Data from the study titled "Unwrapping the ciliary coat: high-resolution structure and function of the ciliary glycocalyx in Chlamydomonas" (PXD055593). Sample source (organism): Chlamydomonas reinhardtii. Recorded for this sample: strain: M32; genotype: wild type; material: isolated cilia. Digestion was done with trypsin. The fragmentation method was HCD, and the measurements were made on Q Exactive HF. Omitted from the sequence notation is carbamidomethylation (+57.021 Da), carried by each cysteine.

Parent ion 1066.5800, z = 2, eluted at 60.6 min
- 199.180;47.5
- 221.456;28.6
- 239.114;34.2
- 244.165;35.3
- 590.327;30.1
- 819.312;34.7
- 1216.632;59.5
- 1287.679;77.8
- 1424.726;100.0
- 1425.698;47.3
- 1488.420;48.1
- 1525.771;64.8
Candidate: LIGSVHTHAYEERPGAVAPK - probable, 90%
PTMs: none | Calculated mass: 2131.1174 Da | Bond coverage: 5 of 19 | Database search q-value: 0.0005 | Taxon: Chlamydomonas reinhardtii | Order not shown by the fragments: L1-H6, Y10-A18, P19-K20
Fragment matches:
- 199.180;47.5 (a2)
- 221.456;28.6 (?)
- 239.114;34.2 (internal HT)
- 244.165;35.3 (y2)
- 590.327;30.1 (?)
- 819.312;34.7 (?)
- 1216.632;59.5 (y11)
- 1287.679;77.8 (y12)
- 1424.726;100.0 (y13)
- 1425.698;47.3 (?)
- 1488.420;48.1 (?)
- 1525.771;64.8 (y14)